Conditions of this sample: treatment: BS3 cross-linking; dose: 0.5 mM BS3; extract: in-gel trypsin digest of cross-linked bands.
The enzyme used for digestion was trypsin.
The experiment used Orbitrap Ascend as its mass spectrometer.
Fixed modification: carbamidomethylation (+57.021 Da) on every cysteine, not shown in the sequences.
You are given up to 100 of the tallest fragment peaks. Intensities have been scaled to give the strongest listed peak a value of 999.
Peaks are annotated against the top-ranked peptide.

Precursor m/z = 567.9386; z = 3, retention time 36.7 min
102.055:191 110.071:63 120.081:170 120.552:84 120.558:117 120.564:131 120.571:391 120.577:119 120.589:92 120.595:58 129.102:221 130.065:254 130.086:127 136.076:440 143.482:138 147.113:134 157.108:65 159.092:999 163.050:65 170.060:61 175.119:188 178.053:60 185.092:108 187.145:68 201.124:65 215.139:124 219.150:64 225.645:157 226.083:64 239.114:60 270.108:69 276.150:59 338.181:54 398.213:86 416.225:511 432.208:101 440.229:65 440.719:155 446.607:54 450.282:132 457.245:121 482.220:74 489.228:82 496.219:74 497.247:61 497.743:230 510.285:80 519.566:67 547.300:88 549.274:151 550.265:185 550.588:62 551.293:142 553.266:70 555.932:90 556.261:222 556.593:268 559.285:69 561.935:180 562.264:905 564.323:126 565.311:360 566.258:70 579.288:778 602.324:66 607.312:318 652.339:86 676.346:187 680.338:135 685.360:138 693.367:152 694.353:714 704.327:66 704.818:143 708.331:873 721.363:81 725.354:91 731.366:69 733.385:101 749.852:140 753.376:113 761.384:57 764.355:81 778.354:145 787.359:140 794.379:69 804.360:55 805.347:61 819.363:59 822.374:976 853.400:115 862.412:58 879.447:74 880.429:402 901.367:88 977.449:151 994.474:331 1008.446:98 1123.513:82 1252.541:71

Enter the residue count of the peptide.
Its length is 13 residues.

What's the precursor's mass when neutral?
Taking the proton mass 1.00728 off the m/z and then multiplying by 3 gives 1700.794 Da.

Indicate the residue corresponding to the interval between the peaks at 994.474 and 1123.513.
A difference of 129.039 is observed; it matches glutamate (E), residue mass 129.043.

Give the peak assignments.
y1 at 147.113; y3 at 450.282; y3++ at 225.645; y4 at 565.311; y5 at 694.353; y6 at 880.429; y6++ at 440.719; y7 at 994.474; y7++ at 497.743; y8 at 1123.513; y8++ at 562.264; b4 at 416.225; b5 at 579.288; b6 at 708.331; b7 at 822.374; b8 at 1008.446; b11++ at 704.818; b12++ at 778.354; y1-H2O at 129.102; y1-NH3 at 130.086; y4-H2O at 547.300; y5-H2O at 676.346; y6-NH3++ at 432.208; y7-NH3 at 977.449; y7-NH3++ at 489.228; b4-H2O at 398.213; b7-H2O at 804.360; b7-NH3 at 805.347; b8-NH3++ at 496.219; a5 at 551.293; a6 at 680.338; a7 at 794.379; precursor-H2O+++ at 561.935; imm(E) at 102.055; imm(F) at 120.081; imm(Y) at 136.076; imm(W) at 159.092

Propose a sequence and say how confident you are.
RASTYENWEN[Deamidated]RFK - 0.98

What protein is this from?
Condensin complex subunit 1 (dpy-28, Q9U2M1), residues 96 to 108.

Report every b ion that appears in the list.
b4, b5, b6, b7, b8, b11 and b12.

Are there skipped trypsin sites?
2, C-terminal to R1 and R11.